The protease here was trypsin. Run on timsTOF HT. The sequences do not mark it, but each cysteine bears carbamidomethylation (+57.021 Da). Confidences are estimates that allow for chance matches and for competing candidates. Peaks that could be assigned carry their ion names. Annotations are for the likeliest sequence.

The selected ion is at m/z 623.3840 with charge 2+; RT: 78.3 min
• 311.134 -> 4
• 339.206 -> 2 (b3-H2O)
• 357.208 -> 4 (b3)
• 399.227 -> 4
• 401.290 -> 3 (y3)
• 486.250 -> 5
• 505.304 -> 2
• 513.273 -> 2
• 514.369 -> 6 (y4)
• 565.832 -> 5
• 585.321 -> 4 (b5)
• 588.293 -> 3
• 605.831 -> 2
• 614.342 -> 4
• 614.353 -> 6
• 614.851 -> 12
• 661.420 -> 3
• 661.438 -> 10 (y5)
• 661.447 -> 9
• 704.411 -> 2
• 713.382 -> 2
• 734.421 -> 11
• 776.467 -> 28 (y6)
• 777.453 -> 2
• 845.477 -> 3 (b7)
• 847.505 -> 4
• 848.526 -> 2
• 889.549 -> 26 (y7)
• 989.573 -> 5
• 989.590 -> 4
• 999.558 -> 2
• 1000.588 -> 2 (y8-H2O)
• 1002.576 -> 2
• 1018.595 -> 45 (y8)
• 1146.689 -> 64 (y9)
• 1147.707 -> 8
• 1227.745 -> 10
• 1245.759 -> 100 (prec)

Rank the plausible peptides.
VKELDFLILR
Posterior probability: 0.99